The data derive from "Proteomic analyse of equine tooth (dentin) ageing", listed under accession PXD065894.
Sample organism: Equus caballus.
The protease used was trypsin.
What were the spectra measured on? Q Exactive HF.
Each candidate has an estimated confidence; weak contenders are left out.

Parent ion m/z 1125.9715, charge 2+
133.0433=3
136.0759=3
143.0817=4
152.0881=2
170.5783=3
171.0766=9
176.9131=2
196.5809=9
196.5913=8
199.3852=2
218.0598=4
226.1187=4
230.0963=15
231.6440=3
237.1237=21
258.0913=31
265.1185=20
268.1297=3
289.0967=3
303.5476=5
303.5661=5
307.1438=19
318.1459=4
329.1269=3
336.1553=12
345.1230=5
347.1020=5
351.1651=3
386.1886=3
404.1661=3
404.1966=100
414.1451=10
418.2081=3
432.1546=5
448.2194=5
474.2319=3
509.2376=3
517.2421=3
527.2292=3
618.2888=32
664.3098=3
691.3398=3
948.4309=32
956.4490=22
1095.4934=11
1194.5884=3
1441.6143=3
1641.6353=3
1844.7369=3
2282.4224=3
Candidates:
#1 TYAAGC[Carbamidomethyl]GEC[Carbamidomethyl]SVFPC[Carbamidomethyl]SSIPC[Carbamidomethyl]K - confident
Precursor mass error: +3.1 ppm
Matched intensity: 66%
Bonds covered: 9 of 19
Measured neutral mass: 2249.928 Da
Order not fixed by the main ion series: T1-Y2, G5-E8, C9-V11, P13-C14, S15-I17, C19-K20
Peaks accounted for: 404.1966 (y3) | 948.4309 (y8) | 258.0913 (internal PC[Carbamidomethyl]) | 237.1237 (a2) | 265.1185 (b2) | 307.1438 (y2) | 230.0963 (internal PC[Carbamidomethyl]-CO) | 336.1553 (b3) | 1095.4934 (y9) | 347.1020 (internal C[Carbamidomethyl]GE) | 345.1230 (internal PC[Carbamidomethyl]S) | 432.1546 (internal PC[Carbamidomethyl]SS) | 218.0598 (internal GC[Carbamidomethyl]) | 143.0817 (internal AA) | 318.1459 (b3-H2O) | 386.1886 (y3-H2O) | 133.0433 (Imm-C(cam)) | 136.0759 (Imm-Y) | 691.3398 (y6) | 1844.7369 (y16) | 1441.6143 (y12) | 289.0967 (internal AGC[Carbamidomethyl])